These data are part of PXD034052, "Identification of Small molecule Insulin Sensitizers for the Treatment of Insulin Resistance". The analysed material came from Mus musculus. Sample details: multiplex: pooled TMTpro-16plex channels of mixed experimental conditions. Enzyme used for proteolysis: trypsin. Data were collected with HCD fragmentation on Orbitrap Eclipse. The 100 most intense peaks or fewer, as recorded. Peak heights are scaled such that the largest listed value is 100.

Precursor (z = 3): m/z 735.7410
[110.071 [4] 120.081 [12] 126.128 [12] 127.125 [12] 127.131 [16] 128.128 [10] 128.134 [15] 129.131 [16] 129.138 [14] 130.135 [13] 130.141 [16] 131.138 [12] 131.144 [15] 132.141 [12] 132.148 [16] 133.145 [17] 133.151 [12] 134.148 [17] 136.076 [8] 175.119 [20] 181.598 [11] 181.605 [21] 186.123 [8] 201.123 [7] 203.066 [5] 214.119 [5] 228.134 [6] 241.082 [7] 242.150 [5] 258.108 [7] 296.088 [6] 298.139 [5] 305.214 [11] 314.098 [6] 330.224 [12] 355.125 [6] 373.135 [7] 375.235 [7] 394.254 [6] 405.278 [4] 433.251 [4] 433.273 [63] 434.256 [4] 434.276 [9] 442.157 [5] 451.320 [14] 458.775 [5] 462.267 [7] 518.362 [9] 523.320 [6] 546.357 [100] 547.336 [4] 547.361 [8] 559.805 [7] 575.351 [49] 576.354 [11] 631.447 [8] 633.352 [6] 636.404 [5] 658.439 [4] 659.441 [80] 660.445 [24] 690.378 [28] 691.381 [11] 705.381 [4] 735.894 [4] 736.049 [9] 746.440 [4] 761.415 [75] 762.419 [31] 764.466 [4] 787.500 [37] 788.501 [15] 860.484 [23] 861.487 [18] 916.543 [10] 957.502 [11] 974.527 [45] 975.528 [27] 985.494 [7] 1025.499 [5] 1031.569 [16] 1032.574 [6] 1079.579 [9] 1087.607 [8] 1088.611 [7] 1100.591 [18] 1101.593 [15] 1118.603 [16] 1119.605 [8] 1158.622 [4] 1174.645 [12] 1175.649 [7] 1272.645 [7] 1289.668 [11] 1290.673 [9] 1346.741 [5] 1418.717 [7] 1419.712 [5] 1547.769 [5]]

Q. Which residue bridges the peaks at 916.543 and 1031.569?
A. The residue mass of aspartate (D) is 115.027, which matches the gap of 115.026.

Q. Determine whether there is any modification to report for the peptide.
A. Yes, report a TMTpro tag on the N-terminus.

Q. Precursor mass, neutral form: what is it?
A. In daltons, 2204.201, from (m/z − 1.00728) × 3.

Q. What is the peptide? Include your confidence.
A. (+304.21)-QLLQEDSLNVADLSSLR (99%)

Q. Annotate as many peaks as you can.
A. 175.12 is y_1; 375.24 is y_3; 462.27 is y_4; 575.35 is y_5; 690.38 is y_6; 761.42 is y_7; 860.48 is y_8; 974.53 is y_9; 1087.61 is y_10; 1174.65 is y_11; 1289.67 is y_12; 1418.72 is y_13; 433.27 is b_1; 546.36 is b_2; 659.44 is b_3; 787.50 is b_4; 916.54 is b_5; 1031.57 is b_6; 1118.60 is b_7; 957.50 is y_9-NH3; 1272.65 is y_12-NH3; 1100.59 is b_7-H2O; 405.28 is a_1; 518.36 is a_2; 631.45 is a_3; 186.12 is NV-CO internal; 201.12 is SL internal; 203.07 is DS internal; 214.12 is NV internal; 228.13 is LN internal; 242.15 is LQ internal; 258.11 is QE internal; 355.13 is QED-H2O internal; 373.14 is QED internal; 305.21 is tag ion; 126.13 is reporter; 127.13 is reporter; 127.13 is reporter; 128.13 is reporter; 128.13 is reporter; 129.13 is reporter; 129.14 is reporter; 130.14 is reporter; 130.14 is reporter; 131.14 is reporter; 131.14 is reporter; 132.14 is reporter; 132.15 is reporter; 133.15 is reporter; 133.15 is reporter; 134.15 is reporter; 434.28 is b_1 isotope; 547.36 is b_2 isotope; 576.35 is y_5 isotope; 660.45 is b_3 isotope; 691.38 is y_6 isotope; 762.42 is y_7 isotope; 788.50 is b_4 isotope; 861.49 is y_8 isotope; 975.53 is y_9 isotope; 1032.57 is b_6 isotope; 1088.61 is y_10 isotope; 1101.59 is b_7-H2O isotope; 1119.61 is b_7 isotope; 1175.65 is y_11 isotope; 1290.67 is y_12 isotope; 1419.71 is y_13 isotope